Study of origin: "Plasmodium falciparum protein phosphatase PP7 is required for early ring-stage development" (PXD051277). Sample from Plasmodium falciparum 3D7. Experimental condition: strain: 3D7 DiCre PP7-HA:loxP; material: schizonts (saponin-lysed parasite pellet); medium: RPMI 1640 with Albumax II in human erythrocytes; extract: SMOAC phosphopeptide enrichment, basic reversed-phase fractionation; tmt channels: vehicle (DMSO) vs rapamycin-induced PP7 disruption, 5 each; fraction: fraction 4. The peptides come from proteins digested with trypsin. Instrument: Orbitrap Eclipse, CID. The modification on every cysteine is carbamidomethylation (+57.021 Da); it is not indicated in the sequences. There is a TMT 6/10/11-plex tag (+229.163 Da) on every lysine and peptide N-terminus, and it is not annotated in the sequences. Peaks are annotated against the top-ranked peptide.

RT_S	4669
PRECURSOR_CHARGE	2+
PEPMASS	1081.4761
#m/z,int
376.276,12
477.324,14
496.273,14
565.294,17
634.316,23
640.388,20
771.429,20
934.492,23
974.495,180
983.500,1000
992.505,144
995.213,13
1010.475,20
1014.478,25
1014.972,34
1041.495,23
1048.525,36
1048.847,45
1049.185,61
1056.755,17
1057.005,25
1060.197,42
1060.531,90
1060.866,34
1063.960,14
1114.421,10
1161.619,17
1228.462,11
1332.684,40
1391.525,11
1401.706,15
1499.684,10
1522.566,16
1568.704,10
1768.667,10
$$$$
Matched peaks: 376.276 = y1, 477.324 = y2, 640.388 = y3, 771.429 = y4, 934.492 = y5, 1161.619 = y7, 1332.684 = y9, 1499.684 = y10, 496.273 = b2, 1114.421 = b7, 1228.462 = b8, 1391.525 = b9, 1522.566 = b10, 1401.706 = y10-H3PO4, 1568.704 = y11-H3PO4, 565.294 = b3-H3PO4, 1768.667 = b12-H2O
Peptide call: HES(+79.97)S(+79.97)GNLNYMYTK (90%)
Modifications: phosphorylation on S3 and phosphorylation on S4
Molecular formula: C82[13C]8H140N20[15N]2O33P2S
Calculated monoisotopic mass: 2160.9358 Da
Precursor mass error: +0.8 ppm
Matched intensity: 13%
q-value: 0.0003
Protein: Uncharacterized protein (PF3D7_1021700, Q8IJI6)
Location: 6204-6216